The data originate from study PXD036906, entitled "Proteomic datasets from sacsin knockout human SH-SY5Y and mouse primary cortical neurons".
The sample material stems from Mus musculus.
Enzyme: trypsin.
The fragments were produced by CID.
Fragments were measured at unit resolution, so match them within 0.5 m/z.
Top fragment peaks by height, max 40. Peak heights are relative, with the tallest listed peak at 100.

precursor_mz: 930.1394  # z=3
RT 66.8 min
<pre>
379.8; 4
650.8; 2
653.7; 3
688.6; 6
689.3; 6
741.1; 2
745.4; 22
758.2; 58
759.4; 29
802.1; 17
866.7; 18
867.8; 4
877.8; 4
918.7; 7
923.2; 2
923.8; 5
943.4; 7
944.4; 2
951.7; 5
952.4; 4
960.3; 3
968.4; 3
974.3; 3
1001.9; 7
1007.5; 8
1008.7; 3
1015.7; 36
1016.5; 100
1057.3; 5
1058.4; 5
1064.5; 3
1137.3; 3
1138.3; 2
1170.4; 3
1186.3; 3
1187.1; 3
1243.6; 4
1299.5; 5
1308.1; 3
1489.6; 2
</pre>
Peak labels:
ion	m/z
y6++	379.8
b11++	688.6
y6-NH3	741.1
b12++	745.4
y6	758.2
y6 M+1	759.4
b13++	802.1
b14++	866.7
y8	943.4
y8 M+1	944.4
b7	974.3
b17-NH3++ or b17-H2O++	1007.5
b17++	1016.5
y9	1057.3
b18++	1064.5
b8	1137.3
b8 M+1	1138.3
y10	1186.3
b21++	1243.6
y11	1299.5
b12	1489.6
Possible sequences:
#1 [TMT6plex]-DRPSSAMYPAAILENGQPPNFQR (confident, 99%)
Mods: a TMT 6/10/11-plex tag on the N-terminus | Elemental formula: C119[13C]4H191N34[15N]O37S | Monoisotopic mass: 2787.3965 Da | Precursor mass error: -0.1 ppm | Matched intensity: 74% | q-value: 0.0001 | Protein's organism: Mus musculus | Residues whose order the peaks leave open: D1-M7, P9-A11, G16-Q17, P19-F21, Q22-R23